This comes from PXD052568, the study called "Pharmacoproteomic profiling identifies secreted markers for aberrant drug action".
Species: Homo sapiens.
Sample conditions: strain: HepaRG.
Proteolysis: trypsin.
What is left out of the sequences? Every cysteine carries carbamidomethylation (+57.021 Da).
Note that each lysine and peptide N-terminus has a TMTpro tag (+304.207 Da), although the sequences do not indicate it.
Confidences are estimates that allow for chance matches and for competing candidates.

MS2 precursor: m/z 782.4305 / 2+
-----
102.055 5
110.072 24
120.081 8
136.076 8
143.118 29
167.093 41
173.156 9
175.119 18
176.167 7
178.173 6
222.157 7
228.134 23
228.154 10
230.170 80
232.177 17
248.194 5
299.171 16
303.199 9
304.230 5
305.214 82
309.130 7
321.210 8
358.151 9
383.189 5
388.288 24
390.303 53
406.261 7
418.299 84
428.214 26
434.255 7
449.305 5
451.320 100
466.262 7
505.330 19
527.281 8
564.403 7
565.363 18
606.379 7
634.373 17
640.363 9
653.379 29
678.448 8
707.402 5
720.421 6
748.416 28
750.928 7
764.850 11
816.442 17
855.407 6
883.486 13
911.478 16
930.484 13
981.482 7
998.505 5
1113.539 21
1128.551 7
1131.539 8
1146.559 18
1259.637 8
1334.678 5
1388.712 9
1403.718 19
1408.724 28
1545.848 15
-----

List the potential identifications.
ISENYSDK
Chance of being right: 99%

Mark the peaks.
451.320 y1
653.379 y3
816.442 y4
930.484 y5
1146.559 y7
418.299 b1
505.330 b2
634.373 b3
748.416 b4
911.478 b5
998.505 b6
1113.539 b7
1128.551 y7-18
981.482 b6-17
390.303 a1
606.379 a3
720.421 a4
883.486 a5
102.055 immonium E
136.076 immonium Y
305.214 tag ion

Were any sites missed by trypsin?
Zero.

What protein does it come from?
Electrogenic sodium bicarbonate cotransporter 1 (SLC4A4, Q9Y6R1), residues 60 to 67.

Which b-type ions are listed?
b1, b2, b3, b4, b5, b6 and b7.

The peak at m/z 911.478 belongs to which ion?
The ion b5 accounts for m/z 911.478: the first 5 residues (ISENY), charge 1+.